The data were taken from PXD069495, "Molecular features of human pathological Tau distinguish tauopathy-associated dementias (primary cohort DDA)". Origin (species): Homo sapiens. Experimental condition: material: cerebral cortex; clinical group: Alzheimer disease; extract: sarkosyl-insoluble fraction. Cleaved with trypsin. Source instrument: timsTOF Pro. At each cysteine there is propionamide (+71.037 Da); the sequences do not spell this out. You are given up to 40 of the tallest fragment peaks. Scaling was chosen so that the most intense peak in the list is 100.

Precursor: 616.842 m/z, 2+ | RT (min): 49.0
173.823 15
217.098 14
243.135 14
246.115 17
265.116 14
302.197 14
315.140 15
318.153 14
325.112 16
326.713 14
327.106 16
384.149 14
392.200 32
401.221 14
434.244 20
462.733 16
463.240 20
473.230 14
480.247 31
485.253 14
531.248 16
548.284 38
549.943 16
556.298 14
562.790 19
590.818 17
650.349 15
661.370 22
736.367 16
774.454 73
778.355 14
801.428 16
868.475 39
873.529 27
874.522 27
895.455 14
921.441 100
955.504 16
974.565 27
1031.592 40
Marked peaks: 434.244 = y3 +LCK; 548.284 = y4 +N; 661.370 = y5 +L; 774.454 = y6 +I; 873.529 = y7 +V; 974.565 = y8 +T; 1031.592 = y9 +G
Candidate: NSGTVILNLCK, 99%
Modifications: only the fixed ones
Elemental formula: C52H93N15O17S
Matched intensity: 27%
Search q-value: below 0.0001
Protein match: Copine-4 (CPNE4, Q96A23)
Organism: Homo sapiens
Observed mass: 1231.669 Da
Residues whose order the peaks leave open: N1-S2, L9-K11